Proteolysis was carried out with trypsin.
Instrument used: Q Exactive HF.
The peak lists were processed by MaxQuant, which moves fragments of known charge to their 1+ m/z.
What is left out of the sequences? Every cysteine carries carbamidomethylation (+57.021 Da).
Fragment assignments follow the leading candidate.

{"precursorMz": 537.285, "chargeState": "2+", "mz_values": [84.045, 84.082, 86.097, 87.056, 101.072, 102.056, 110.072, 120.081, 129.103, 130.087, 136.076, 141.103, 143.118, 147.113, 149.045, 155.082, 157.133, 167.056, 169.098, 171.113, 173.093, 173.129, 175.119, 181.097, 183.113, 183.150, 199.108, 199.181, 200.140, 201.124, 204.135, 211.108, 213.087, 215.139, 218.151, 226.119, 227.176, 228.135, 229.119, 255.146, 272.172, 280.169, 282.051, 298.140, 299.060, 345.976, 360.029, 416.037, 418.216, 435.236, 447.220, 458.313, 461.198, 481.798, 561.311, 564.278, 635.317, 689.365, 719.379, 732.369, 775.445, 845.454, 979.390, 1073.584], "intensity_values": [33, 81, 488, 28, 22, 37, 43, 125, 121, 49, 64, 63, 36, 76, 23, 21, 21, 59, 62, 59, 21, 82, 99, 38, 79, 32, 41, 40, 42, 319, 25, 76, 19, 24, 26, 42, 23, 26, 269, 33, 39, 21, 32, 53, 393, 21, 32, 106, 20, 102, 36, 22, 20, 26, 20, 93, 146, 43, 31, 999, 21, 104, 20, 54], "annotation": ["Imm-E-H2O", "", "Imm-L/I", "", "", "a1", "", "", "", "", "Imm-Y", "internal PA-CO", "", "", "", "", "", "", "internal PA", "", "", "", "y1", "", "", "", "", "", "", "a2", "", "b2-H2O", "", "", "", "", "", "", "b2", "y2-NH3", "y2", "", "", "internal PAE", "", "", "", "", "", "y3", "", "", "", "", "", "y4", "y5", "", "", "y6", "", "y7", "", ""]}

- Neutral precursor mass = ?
  Multiplying (m/z − 1.00728) by 2 gives a neutral mass of 1072.555 Da.

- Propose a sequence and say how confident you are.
    EVLPAEYPR, probability 99%